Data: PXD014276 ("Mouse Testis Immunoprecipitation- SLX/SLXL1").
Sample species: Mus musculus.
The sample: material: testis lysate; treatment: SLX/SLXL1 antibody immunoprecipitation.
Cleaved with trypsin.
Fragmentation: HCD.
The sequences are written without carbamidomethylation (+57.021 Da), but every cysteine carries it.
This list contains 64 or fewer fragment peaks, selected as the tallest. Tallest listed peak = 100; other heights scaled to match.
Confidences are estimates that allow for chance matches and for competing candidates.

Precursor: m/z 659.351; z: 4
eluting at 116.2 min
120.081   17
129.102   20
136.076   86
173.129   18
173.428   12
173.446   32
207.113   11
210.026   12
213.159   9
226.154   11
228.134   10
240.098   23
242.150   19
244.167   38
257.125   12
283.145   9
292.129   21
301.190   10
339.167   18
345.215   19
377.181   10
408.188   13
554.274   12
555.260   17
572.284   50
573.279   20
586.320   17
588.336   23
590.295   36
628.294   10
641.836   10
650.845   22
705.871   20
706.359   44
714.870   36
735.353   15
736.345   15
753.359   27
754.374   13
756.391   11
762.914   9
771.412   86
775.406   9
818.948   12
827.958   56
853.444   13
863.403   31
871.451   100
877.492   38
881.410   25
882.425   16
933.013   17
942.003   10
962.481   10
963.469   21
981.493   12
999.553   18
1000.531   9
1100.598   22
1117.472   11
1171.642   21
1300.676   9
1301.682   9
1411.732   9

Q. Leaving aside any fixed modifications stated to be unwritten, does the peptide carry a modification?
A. Negative.

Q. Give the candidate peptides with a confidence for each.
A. QQVSFYQVLLQEATKPADKDTPK
Confidence: almost certain
Alternatives: none

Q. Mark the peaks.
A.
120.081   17 imm. F
129.102   20 y1-H2O
136.076   86 imm. Y
173.129   18 ?
173.428   12 ?
173.446   32 ?
207.113   11 ?
210.026   12 ?
213.159   9 internal VL
226.154   11 y2-H2O
228.134   10 internal QV
240.098   23 b2-NH3
242.150   19 internal LQ
244.167   38 y2
257.125   12 b2
283.145   9 ?
292.129   21 internal YQ
301.190   10 internal ATK
339.167   18 b3-NH3
345.215   19 y3
377.181   10 ?
408.188   13 ?
554.274   12 ?
555.260   17 ?
572.284   50 b5-H2O
573.279   20 ?
586.320   17 y11++
588.336   23 y5
590.295   36 b5
628.294   10 internal PADKDT
641.836   10 y12-H2O++
650.845   22 y12++
705.871   20 y13-H2O++
706.359   44 y13-NH3++
714.870   36 y13++
735.353   15 b6-H2O
736.345   15 ?
753.359   27 b6
754.374   13 ?
756.391   11 y7-H2O
762.914   9 ?
771.412   86 y14++
775.406   9 ?
818.948   12 y15-H2O++
827.958   56 y15++
853.444   13 y8-H2O
863.403   31 b7-H2O
871.451   100 y8
877.492   38 y16++
881.410   25 b7
882.425   16 ?
933.013   17 y17-NH3++
942.003   10 ?
962.481   10 b8-H2O
963.469   21 b8-NH3
981.493   12 ?
999.553   18 y9
1000.531   9 ?
1100.598   22 y10
1117.472   11 ?
1171.642   21 y11
1300.676   9 y12
1301.682   9 y12 iso1
1411.732   9 y13-NH3